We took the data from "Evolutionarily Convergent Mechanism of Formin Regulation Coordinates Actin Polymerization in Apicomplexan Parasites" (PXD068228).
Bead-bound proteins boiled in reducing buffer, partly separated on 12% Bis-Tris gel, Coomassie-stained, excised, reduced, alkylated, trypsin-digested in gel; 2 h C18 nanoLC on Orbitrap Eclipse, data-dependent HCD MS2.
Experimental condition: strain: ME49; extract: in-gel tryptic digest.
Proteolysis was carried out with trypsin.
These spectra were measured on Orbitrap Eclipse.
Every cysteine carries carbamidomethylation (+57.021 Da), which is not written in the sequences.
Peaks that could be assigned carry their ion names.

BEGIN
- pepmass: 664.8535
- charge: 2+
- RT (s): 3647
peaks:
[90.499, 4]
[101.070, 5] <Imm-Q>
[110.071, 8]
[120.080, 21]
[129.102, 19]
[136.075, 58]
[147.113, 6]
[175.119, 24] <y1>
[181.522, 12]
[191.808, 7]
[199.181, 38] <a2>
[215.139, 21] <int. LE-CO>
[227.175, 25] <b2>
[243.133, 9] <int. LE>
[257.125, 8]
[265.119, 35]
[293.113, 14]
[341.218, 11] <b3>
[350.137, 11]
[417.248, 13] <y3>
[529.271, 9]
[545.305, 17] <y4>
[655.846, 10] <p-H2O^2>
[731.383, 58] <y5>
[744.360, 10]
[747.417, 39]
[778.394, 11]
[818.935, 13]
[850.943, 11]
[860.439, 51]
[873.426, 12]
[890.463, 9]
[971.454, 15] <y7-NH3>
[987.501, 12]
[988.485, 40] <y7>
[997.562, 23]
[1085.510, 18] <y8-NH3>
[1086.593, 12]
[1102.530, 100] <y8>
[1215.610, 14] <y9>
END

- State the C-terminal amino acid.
  Arginine, R.

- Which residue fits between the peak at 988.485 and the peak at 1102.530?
  It works out to 114.045, which fits asparagine (N) (residue mass 114.043).

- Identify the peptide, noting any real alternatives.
  ILNQEWQLER (confidence 0.99)

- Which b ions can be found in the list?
  b2 and b3.